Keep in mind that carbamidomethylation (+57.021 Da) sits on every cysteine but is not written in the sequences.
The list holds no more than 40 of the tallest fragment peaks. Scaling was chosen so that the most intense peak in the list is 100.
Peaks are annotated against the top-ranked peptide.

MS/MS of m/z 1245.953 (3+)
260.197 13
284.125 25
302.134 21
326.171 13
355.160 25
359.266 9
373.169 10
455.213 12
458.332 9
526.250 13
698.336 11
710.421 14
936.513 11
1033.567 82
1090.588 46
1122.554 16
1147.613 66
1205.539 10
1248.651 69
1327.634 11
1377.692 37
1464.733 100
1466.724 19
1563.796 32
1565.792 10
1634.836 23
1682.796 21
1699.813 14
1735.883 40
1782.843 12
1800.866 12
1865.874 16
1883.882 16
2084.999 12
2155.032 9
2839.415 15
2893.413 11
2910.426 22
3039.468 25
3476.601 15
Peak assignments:
| m/z | ion |
|---|---|
| 1464.733 | y14 |
| 1033.567 | y9 |
| 1248.651 | y12 |
| 1147.613 | y11 |
| 1090.588 | y10 |
| 1735.883 | y17 |
| 1377.692 | y13 |
| 1563.796 | y15 |
| 284.125 | b3-H2O |
| 355.160 | b4-H2O |
| 1634.836 | y16 |
| 1682.796 | b16-NH3 |
| 302.134 | b3 |
| 1883.882 | b18-H2O |
| 1699.813 | b16 |
| 710.421 | y6 |
| 260.197 | y2 |
| 326.171 | internal PEV |
| 526.250 | internal PEVEA |
| 2084.999 | b20-NH3 |
| 1782.843 | b17-H2O |
| 455.213 | internal PEVE |
| 1800.866 | b17 |
| 698.336 | b7 |
| 936.513 | y8 |
| 373.169 | b4 |
| 2155.032 | b21-H2O |
| 359.266 | y3 |
| 458.332 | y4 |
Possible identities: {"AETAPEVEASQEKETVTTVTAVSETGGPPEHDVVLK": "high"}
Mods: none | Backbone bonds with an ion: 19 of 35 | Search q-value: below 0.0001 | Precursor neutral mass: 3734.837 Da

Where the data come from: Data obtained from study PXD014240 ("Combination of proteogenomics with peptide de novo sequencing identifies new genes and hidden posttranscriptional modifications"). The material is from Sordaria macrospora. Digestion of the proteins employed trypsin.